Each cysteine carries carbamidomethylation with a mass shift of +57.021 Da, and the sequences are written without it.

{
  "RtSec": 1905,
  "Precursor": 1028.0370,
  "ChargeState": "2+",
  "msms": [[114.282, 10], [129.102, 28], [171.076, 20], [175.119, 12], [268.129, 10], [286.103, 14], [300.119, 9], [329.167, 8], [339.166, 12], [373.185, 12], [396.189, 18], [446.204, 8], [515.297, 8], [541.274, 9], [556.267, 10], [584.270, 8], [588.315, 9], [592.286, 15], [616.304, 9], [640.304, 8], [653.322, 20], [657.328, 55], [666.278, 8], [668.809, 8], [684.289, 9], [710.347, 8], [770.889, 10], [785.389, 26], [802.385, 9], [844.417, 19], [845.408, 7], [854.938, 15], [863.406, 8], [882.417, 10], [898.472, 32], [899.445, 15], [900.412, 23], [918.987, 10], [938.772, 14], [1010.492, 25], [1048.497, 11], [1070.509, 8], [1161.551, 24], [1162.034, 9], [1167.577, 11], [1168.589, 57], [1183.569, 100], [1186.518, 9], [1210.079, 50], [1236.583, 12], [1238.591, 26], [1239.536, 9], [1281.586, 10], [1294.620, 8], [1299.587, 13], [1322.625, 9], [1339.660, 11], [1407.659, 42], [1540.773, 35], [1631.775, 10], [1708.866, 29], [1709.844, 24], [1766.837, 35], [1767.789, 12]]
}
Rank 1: AFKPAPFQPVQPEESQVR - 85%
Calculated monoisotopic mass: 2054.0585 Da
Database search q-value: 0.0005
From protein: Alpha-2-macroglobulin like 1 (A2ML1, F1MB32)
Protein positions: 717-734
Precursor neutral mass: 2054.059 Da
Peptide ends: one end was not made by the enzyme
Order taken from the database: A1-F2, P4-A5, P6-Q8, P9-Q11, P12-V17
Assigned peaks: 175.119 [y1]; 515.297 [b5]; 770.889 [y13++]; 844.417 [y7]; 854.938 [y15++]; 918.987 [y16++]; 1168.589 [y10]; 1540.773 [y13]; 1708.866 [y15]

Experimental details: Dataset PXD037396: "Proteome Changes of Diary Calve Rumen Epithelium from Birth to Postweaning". Species sampled: Bos taurus. Recorded for this sample: strain: Holstein; material: rumen epithelium. For digestion, trypsin was used. Measured on Q Exactive HF (HCD).